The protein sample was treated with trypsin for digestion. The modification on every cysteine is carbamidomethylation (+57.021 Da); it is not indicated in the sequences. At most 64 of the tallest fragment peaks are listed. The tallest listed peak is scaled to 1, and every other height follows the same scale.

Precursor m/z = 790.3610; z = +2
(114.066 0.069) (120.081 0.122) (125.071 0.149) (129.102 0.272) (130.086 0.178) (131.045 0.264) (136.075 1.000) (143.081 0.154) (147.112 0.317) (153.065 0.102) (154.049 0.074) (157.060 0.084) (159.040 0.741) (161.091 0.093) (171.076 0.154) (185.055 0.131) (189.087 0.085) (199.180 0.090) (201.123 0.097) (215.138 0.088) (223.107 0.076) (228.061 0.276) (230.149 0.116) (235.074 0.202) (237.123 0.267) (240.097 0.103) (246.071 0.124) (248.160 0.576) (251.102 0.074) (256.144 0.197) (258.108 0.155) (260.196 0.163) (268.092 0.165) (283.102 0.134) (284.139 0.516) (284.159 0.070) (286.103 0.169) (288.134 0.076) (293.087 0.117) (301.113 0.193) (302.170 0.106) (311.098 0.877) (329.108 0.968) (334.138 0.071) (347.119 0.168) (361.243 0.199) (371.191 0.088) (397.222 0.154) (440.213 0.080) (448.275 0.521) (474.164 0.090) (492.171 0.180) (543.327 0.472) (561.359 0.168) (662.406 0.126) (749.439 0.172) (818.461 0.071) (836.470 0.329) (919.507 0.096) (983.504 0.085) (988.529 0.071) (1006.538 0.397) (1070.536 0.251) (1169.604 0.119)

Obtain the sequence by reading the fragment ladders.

A precursor at m/z 790.3610 with charge 2+ means a neutral mass of 1578.707 Da.

With water plus a proton (19.018) as the starting point, the y ladder from the C-terminus reads:
y1 147.112: +128.094 = K
y2 248.160: +101.048 = T
y3 361.243: +113.083 = L/I
y4 448.275: +87.032 = S
y5 561.359: +113.084 = L/I
y6 662.406: +101.047 = T
y7 749.439: +87.033 = S
y8 836.470: +87.031 = S
y9 983.504: +147.034 = M(+15.99)
y10 1070.536: +87.032 = S
Delta (MH+ - last y): 509.18 = a gap, left open

b series read N-terminus first; origin at a proton (1.007):
b1 159.040: +158.033 = D with the terminal +43.01
b2 246.071: +87.031 = S
b3 347.119: +101.048 = T

From b 347.119, y 1070.536 and the neutral mass: 163.07 = Y

The match is (carb)-DSTYSM(ox)SSTLSLTK (calculated mass 1578.708 Da). Note that the steps do not separate L from I.

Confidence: probable
Annotation: 147.11 y1, 248.16 y2, 361.24 y3, 448.28 y4, 561.36 y5, 662.41 y6, 749.44 y7, 836.47 y8, 983.50 y9, 1070.54 y10, 159.04 b1, 246.07 b2, 347.12 b3, 129.10 y1-H2O, 130.09 y1-NH3, 230.15 y2-H2O, 818.46 y8-H2O, 919.51 y9-CH4SO, 1006.54 y10-CH4SO, 1169.60 y11-CH4SO, 228.06 b2-H2O, 329.11 b3-H2O, 492.17 b4-H2O, 131.05 a1, 161.09 int. ST-CO, 171.08 int. ST-H2O, 189.09 int. ST, 201.12 int. LS, 215.14 int. TL, 223.11 int. YS-CO, 235.07 int. SM(ox), 251.10 int. YS, 284.16 int. STL-H2O, 302.17 int. STL, 136.08 immonium Y